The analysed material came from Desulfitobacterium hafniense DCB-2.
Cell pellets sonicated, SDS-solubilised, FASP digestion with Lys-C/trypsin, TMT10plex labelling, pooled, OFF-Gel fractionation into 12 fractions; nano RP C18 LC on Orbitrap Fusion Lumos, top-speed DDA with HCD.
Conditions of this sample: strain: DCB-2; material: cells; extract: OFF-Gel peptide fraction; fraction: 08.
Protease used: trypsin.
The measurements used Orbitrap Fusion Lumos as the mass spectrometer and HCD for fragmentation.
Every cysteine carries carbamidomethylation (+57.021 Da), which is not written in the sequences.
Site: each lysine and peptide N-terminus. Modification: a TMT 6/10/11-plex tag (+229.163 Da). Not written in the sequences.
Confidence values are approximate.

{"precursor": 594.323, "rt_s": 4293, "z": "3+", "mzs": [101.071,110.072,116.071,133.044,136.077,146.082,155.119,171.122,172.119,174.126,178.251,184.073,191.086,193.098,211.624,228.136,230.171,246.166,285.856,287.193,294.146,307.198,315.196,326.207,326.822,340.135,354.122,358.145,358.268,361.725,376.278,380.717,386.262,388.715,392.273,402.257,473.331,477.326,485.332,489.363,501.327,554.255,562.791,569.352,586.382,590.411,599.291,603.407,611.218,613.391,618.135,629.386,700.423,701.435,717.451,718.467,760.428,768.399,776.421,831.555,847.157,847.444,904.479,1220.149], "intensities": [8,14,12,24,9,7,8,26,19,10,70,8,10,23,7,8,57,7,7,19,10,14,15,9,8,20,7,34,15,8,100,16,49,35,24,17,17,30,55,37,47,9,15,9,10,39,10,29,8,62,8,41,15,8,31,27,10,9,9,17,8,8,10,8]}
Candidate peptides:
1. GVVQM[Dioxidation]AGCNNLK | fairly confident, 90%
Modifications: dioxidation on M5 | Chemical formula: C68[13C]8H131N19[15N]2O23S2 | Calculated monoisotopic mass: 1779.9377 Da | Matched intensity: 40% | Cleavages seen: 10 of 11 | Protein: Carbon monoxide dehydrogenase (Dhaf_2798, B8FXA3) | Measured neutral mass: 1779.947 Da | Residues the ladder does not order: A6-G7
Peak assignments: 376.278 [y1], 613.391 [b4], 230.171 [tag ion], 485.332 [b3], 386.262 [b2], 489.363 [y2], 717.451 [y4], 603.407 [y3], 133.044 [imm C(cam)], 287.193 [b1], 358.268 [a2], 700.423 [y4-NH3], 904.479 [b7], 586.382 [y3-NH3], 776.421 [b5], 101.071 [imm Q]